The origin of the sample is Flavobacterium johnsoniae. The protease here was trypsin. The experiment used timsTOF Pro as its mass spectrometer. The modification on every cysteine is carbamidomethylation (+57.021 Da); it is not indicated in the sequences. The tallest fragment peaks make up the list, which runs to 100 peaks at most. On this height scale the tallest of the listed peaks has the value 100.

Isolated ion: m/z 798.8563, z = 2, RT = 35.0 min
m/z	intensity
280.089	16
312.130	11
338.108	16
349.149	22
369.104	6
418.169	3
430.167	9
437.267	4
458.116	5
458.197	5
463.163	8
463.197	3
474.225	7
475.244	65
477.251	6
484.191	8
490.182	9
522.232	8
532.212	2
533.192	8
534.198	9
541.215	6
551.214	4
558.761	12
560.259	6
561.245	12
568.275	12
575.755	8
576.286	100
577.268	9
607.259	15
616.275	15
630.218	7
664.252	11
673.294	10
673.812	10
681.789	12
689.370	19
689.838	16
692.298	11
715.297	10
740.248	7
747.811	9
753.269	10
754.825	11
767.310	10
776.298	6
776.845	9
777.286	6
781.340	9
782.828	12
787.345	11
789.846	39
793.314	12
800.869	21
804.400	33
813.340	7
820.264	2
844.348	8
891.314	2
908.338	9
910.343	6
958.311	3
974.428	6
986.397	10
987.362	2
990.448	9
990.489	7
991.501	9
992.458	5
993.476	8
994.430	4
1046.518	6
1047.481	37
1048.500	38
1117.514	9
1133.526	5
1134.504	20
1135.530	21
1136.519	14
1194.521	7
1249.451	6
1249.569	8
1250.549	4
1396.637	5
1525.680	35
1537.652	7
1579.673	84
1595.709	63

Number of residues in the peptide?
The peptide has 14 residues.

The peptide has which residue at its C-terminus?
The residue is arginine (R).

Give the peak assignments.
y3 +WNR	475.244
y4 +T	576.286
y5 +I	689.370
y6 +N[Deamidated]	804.400
y8 +GE	990.448
y9 +G	1047.481
y10 +S	1134.504
y13 +YNN	1525.680
b3 +AYN	349.149
b4 +N	463.197
b6 +SG	607.259
b8 +GE	793.314
b9 +N[Deamidated]	908.338
y10-H2O++	558.761
y11-NH3++	616.275
y12-NH3++	673.294
y13-NH3++	754.825
b5-H2O	532.212
b5-NH3	533.192
b8-NH3	776.298
b9-NH3	891.314
p-H2O++	789.846

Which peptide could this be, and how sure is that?
AYNNSGGEN[Deamidated]ITWNR 0.99

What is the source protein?
SusC-like TonB-dependent receptor (Fjoh_0403, A5FMY7), residues 458 to 471.